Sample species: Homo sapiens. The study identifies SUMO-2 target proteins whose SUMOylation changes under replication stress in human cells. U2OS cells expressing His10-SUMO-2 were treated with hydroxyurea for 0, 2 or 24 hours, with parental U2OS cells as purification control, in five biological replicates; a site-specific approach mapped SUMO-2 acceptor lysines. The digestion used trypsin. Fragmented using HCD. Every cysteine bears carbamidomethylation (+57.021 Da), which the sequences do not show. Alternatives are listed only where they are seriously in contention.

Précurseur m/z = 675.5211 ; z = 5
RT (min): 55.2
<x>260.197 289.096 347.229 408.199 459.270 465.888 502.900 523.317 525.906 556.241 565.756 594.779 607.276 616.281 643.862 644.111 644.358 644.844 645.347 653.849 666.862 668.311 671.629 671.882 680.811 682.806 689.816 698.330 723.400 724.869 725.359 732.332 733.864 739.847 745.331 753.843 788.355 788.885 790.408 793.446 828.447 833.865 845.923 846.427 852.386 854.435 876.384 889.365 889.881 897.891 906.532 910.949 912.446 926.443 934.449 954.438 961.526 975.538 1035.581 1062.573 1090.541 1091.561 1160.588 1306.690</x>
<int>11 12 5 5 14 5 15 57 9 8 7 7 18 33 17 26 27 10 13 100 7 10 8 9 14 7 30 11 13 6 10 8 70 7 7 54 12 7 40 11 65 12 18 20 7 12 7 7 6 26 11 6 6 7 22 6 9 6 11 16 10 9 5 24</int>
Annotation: 260.197 is y2, 347.229 is y3, 961.526 is y8, 1062.573 is y9, 1306.690 is y11, 653.849 is y11++, 733.864 is y12++, 790.408 is y13++, 854.435 is y14++, 934.449 is y15++, 408.199 is b3, 565.756 is b9++, 616.281 is b10++, 689.816 is b11++, 753.843 is b12++, 502.900 is b12+++, 833.865 is b13++, 556.241 is b13+++, 897.891 is b14++, 954.438 is b15++, 644.844 is y11-H2O++, 845.923 is y14-NH3++, 926.443 is b7-H2O, 607.276 is b10-H2O++, 680.811 is b11-H2O++, 745.331 is b12-NH3++, 289.096 is QC internal, 645.347 is y11-H2O++ isotope, 846.427 is y14-NH3++ isotope
Proposed sequence: [+43.0058]-VHQHQDRGETFQCQLCPFTSSRHFSLK [secure, 99%]
PTMs: carbamylation on the N-terminus; Organism: Homo sapiens